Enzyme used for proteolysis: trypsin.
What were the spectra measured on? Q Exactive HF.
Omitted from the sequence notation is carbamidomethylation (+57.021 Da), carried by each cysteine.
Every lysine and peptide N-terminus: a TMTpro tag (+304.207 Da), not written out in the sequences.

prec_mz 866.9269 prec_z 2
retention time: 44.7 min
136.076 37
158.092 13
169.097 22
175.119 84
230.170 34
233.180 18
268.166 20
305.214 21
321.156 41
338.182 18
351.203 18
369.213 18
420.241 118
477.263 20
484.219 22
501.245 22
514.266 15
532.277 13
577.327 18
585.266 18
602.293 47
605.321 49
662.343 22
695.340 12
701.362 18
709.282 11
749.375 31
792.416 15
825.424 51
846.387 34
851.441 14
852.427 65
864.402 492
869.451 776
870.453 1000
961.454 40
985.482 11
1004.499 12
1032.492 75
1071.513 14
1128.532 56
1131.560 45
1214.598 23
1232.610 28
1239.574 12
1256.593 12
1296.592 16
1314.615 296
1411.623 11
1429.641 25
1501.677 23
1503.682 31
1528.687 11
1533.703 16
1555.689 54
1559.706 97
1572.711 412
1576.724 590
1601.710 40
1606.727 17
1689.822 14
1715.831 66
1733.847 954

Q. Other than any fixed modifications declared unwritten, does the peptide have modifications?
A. Yes. To be listed: deamidation on N1.

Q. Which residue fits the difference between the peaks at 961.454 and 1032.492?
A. Observed 71.038, residue mass 71.037, matched to alanine (A).

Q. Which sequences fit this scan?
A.
1. N(+0.98)GQGSDPAVTYYR 0.98

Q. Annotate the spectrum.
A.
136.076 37 imm(Y)
158.092 13 y_1-NH3
169.097 22 unknown
175.119 84 y_1
230.170 34 unknown
233.180 18 unknown
268.166 20 internal PAV
305.214 21 intact tag
321.156 41 y_2-NH3
338.182 18 y_2
351.203 18 unknown
369.213 18 internal PAVT
420.241 118 b_1
477.263 20 b_2
484.219 22 y_3-NH3
501.245 22 y_3
514.266 15 unknown
532.277 13 internal PAVTY
577.327 18 a_3
585.266 18 y_4-NH3
602.293 47 y_4
605.321 49 b_3
662.343 22 b_4
695.340 12 internal PAVTYY
701.362 18 y_5
709.282 11 unknown
749.375 31 b_5
792.416 15 unknown
825.424 51 unknown
846.387 34 b_6-H2O
851.441 14 y_7-H2O
852.427 65 y_7-NH3
864.402 492 b_6
869.451 776 y_7
870.453 1000 unknown
961.454 40 b_7
985.482 11 unknown
1004.499 12 a_8
1032.492 75 b_8
1071.513 14 y_9
1128.532 56 y_10
1131.560 45 b_9
1214.598 23 b_10-H2O
1232.610 28 b_10
1239.574 12 y_11-NH3
1256.593 12 y_11
1296.592 16 y_12-NH3
1314.615 296 unknown
1411.623 11 unknown
1429.641 25 unknown
1501.677 23 unknown
1503.682 31 unknown
1528.687 11 unknown
1533.703 16 unknown
1555.689 54 unknown
1559.706 97 unknown
1572.711 412 unknown
1576.724 590 unknown
1601.710 40 unknown
1606.727 17 unknown
1689.822 14 unknown
1715.831 66 unknown
1733.847 954 unknown